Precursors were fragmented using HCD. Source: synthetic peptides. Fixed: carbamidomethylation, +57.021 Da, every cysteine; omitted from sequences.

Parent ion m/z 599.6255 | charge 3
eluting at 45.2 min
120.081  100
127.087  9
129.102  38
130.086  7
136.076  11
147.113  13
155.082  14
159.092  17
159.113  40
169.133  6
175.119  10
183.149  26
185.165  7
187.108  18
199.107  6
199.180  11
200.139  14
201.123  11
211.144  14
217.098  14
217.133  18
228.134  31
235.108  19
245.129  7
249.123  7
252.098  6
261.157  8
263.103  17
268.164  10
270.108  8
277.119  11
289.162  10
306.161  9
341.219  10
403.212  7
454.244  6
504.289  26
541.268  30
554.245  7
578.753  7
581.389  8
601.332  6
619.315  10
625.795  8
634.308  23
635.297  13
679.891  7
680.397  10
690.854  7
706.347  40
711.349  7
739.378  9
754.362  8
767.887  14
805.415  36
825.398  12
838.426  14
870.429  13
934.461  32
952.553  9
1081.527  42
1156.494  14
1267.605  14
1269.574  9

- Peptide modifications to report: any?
  Modifications to report: none.

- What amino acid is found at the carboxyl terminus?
  Arginine, written R.

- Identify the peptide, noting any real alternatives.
  FDGPLWFEVSDSKGGR 99%

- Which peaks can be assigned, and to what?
  120.08: immonium F; 127.09: internal GP-CO; 155.08: internal GP; 159.09: immonium W; 159.11: internal VS-CO; 175.12: y1; 183.15: internal PL-CO; 187.11: internal VS; 211.14: internal PL; 235.11: a2; 249.12: internal FE-CO; 263.10: b2; 268.16: internal GPL; 270.11: internal DGP; 277.12: internal FE; 289.16: y3; 403.21: y8^2+; 454.24: internal GPLW; 504.29: y5; 541.27: y10^2+; 619.32: y6; 625.80: y11-NH3^2+; 634.31: y11^2+; 690.85: y12^2+; 706.35: y7; 739.38: y13^2+; 767.89: y14^2+; 805.42: y8; 825.40: y15^2+; 934.46: y9; 1081.53: y10; 1267.61: y11